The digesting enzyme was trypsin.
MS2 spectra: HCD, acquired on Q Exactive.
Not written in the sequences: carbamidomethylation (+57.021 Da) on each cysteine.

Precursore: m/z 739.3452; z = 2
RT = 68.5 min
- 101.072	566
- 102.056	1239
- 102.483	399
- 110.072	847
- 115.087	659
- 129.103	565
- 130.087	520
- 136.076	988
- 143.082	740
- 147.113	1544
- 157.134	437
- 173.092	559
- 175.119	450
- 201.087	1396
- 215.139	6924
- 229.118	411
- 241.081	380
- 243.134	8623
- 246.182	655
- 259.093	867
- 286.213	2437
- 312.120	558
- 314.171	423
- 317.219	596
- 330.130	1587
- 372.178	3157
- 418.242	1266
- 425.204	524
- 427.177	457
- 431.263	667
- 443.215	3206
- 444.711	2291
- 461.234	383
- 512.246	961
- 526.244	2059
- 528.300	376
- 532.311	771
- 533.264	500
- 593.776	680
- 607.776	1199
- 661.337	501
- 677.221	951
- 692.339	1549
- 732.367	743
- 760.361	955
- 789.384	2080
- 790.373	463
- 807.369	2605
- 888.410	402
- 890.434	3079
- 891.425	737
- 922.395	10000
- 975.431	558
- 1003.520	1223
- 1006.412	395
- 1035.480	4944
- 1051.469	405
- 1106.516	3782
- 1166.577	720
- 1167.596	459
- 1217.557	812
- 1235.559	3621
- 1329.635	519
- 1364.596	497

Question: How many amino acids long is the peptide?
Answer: Residue count: 13.

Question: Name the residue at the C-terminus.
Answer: The residue is lysine (K).

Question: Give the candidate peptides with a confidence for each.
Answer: LEEAIDDCTNAVK (0.99)

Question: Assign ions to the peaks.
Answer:
102.056	imm E
129.103	y1-H2O
130.087	y1-NH3
147.113	y1
173.092	EA-CO internal
201.087	EA internal
215.139	a2
229.118	ID internal
241.081	EE-H2O internal
243.134	b2
246.182	y2
259.093	EE internal
312.120	EEA-H2O internal
314.171	EAI internal
317.219	y3
330.130	EEA internal
372.178	b3
425.204	b4-H2O
431.263	y4
443.215	b4
532.311	y5
692.339	y6
807.369	y7
922.395	y8
1035.480	y9
1106.516	y10
1217.557	y11-H2O
1235.559	y11
1364.596	y12
Probably mixed in: MASHPVHQYYLTGAQDGSVR [z=3] - y1 175.119, y4 418.242, b4 427.177, y7 732.367, b7 760.361, y8 789.384, b8 888.410, y9 890.434, y10 1003.520, y11 1166.577